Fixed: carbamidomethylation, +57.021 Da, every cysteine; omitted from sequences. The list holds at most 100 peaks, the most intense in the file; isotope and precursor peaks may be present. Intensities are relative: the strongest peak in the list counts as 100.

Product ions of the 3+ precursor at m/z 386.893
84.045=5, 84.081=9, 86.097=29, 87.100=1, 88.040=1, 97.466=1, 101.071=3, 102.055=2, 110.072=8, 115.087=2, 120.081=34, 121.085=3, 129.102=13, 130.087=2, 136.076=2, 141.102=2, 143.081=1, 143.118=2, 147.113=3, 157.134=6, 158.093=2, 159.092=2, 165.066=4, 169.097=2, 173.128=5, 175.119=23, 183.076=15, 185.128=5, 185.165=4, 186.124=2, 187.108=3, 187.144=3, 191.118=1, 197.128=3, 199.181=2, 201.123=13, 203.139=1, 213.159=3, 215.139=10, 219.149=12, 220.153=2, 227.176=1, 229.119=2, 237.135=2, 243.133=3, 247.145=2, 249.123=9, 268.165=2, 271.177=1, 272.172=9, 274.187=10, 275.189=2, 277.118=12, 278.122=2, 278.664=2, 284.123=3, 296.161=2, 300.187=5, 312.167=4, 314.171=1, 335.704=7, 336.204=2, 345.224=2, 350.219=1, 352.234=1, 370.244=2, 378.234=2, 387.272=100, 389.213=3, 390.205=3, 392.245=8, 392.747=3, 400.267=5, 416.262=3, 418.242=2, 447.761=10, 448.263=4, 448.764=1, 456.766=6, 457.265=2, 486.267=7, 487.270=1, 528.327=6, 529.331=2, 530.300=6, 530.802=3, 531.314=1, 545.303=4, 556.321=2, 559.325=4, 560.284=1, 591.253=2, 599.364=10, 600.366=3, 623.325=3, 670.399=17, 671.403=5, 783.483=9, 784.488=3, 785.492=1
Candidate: VFELAAQKPR - almost certain, 99%
Formula: C53H87N15O14 | Calculated monoisotopic mass: 1157.6557 Da | Matched intensity: 54% | Bond coverage: 9 of 9 | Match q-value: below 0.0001 | Source protein: Tryptophan synthase beta chain (trpB, A0ABX6EHD1) | Precursor neutral mass: 1157.657 Da
Assigned peaks:
84.045: immonium E-H2O
84.081: immonium K-NH3
86.097: immonium L/I
87.100: immonium L/I 13C
101.071: immonium Q
102.055: immonium E
115.087: int. AA-CO
120.081: immonium F
121.085: immonium F 13C
143.081: int. AA
157.134: int. LA-CO
158.093: y1-NH3
175.119: y1
185.128: int. LA
215.139: int. EL-CO
219.149: a2
220.153: a2 13C
243.133: int. EL
247.145: b2
249.123: int. FE-CO
272.172: y2
277.118: int. FE
278.122: int. FE 13C
296.161: int. ELA-H2O
300.187: y5++
314.171: int. ELA
335.704: y6++
336.204: y6++ 13C
390.205: int. FEL
392.245: y7++
392.747: y7++ 13C
400.267: y3
447.761: y8-H2O++
448.263: y8-H2O++ 13C
448.764: y8-H2O++ 13C2
456.766: y8++
457.265: y8++ 13C
528.327: y4
529.331: y4 13C
530.300: y9++
530.802: y9++ 13C
599.364: y5
600.366: y5 13C
670.399: y6
671.403: y6 13C
783.483: y7
784.488: y7 13C
785.492: y7 13C2

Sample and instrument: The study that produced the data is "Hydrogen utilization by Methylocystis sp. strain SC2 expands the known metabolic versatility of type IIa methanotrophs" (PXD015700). Sample source (organism): Methylocystis hydrogenophila. Conditions of this sample: strain: SC2; material: cells. The sample was digested using trypsin. Instrument: Q Exactive.